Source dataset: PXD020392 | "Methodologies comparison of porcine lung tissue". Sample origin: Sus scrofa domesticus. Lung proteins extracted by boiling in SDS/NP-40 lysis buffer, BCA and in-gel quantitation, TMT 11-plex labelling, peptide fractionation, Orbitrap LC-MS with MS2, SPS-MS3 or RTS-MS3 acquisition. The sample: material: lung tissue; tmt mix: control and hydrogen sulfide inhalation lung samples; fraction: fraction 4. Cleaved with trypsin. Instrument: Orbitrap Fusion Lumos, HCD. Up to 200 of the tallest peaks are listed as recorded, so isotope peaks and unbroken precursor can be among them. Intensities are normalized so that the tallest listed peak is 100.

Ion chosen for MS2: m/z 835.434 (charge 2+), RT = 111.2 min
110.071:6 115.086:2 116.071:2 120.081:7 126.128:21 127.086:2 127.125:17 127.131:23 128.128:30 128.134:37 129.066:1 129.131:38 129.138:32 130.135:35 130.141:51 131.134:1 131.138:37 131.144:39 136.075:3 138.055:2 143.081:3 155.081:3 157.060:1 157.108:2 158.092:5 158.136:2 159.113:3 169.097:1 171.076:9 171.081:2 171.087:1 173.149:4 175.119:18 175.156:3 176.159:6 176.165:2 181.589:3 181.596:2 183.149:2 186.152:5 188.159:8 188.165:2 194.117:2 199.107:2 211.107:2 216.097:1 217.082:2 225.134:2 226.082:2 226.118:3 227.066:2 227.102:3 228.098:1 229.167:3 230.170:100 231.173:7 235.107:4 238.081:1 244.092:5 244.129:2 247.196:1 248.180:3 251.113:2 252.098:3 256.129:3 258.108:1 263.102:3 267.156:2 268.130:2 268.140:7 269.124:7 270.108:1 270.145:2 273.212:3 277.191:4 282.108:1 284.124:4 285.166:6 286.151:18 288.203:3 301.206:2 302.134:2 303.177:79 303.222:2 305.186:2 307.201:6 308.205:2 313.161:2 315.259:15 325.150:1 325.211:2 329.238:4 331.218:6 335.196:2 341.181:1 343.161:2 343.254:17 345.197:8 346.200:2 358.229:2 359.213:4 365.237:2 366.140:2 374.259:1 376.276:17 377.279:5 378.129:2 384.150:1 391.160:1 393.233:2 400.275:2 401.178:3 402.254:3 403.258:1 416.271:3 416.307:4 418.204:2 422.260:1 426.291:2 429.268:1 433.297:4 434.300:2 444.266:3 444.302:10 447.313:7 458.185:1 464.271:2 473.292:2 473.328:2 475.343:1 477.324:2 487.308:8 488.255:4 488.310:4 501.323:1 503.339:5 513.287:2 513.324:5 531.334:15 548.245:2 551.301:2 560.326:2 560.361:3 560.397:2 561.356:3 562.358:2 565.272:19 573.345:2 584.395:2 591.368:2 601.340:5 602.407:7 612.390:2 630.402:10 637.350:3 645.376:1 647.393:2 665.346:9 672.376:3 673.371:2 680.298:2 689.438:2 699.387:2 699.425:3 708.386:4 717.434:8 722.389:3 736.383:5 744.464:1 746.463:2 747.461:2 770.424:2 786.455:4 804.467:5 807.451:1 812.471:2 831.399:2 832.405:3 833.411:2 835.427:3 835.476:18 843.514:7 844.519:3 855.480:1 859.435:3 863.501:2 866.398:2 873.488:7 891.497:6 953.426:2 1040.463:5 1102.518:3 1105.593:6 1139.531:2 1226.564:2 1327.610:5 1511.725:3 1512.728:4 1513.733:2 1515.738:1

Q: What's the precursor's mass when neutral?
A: 1668.853 Da [(m/z − 1.00728) × 2].

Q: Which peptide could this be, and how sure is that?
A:
  (tmt)-LTSVSSSVDFDQR (0.99)

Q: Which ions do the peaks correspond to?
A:
120.08 → imm(F)
126.13 → reporter ion
127.13 → reporter ion
127.13 → reporter ion
128.13 → reporter ion
128.13 → reporter ion
129.13 → reporter ion
129.14 → reporter ion
130.14 → reporter ion
130.14 → reporter ion
131.13 → reporter ion
131.14 → reporter ion
131.14 → reporter ion
157.11 → y(1)-H2O
158.09 → y(1)-NH3
175.12 → y(1)
216.10 → int DQ-CO
230.17 → tag ion
231.17 → tag ion iso1
235.11 → int DF-CO
244.09 → int DQ
263.10 → int DF
284.12 → int SVD-H2O
285.17 → y(2)-H2O
286.15 → y(2)-NH3
302.13 → int SVD
303.18 → y(2)
315.26 → a(1)
343.25 → b(1)
378.13 → int DFD
391.16 → int FDQ
401.18 → y(3)-NH3
416.31 → a(2)
418.20 → y(3)
426.29 → b(2)-H2O
444.30 → b(2)
503.34 → a(3)
513.32 → b(3)-H2O
531.33 → b(3)
548.25 → y(4)-NH3
565.27 → y(4)
602.41 → a(4)
612.39 → b(4)-H2O
630.40 → b(4)
680.30 → y(5)
689.44 → a(5)
699.43 → b(5)-H2O
717.43 → b(5)
786.46 → b(6)-H2O
804.47 → b(6)
835.43 → precursor++
863.50 → a(7)
866.40 → y(7)
873.49 → b(7)-H2O
891.50 → b(7)
953.43 → y(8)
1040.46 → y(9)
1105.59 → b(9)
1139.53 → y(10)
1226.56 → y(11)
1327.61 → y(12)